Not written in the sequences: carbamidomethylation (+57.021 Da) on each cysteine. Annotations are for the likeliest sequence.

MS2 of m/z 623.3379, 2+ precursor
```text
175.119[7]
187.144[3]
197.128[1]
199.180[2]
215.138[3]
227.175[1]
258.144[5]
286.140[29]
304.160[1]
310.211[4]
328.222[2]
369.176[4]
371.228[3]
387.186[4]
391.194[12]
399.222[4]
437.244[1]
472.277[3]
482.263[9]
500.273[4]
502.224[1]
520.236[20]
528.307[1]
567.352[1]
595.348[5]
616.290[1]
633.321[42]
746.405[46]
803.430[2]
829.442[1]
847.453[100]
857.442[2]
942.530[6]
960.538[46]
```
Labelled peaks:
  175.119 y1
  187.144 internal LT-28
  197.128 internal LT-18
  199.180 internal IL-28
  215.138 internal LT
  227.175 internal IL
  258.144 a3
  286.140 b3
  304.160 y2
  310.211 internal ILT-18
  328.222 internal ILT
  371.228 a4
  391.194 y3
  399.222 b4
  472.277 a5
  482.263 b5-18
  500.273 b5
  502.224 y4-18
  520.236 y4
  528.307 y9-18(2+)
  595.348 b6-18
  616.290 y5-17
  633.321 y5
  746.405 y6
  829.442 y7-18
  847.453 y7
  960.538 y8
Peptide: GDILTLLESER
Assignment confidence: 0.99
Close rivals: none
PTMs: none; Formula: C53H92N14O20; Monoisotopic mass: 1244.6612 Da; Error: +0.0 ppm; Matched intensity: 95%; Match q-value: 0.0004; Observed mass: 1244.661 Da; Cleavage: one end was not made by the enzyme

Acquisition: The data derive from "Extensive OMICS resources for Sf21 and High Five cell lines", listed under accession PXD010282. The study covers Spodoptera frugiperda and Trichoplusia ni. Sample details: strain: High Five; material: cells; extract: tryptic peptides, high pH reversed-phase prefractionated; method: MaxQuant Andromeda peak list, HCD FTMS. Proteolysis: trypsin. Note that fragments of known charge are reported as if singly charged.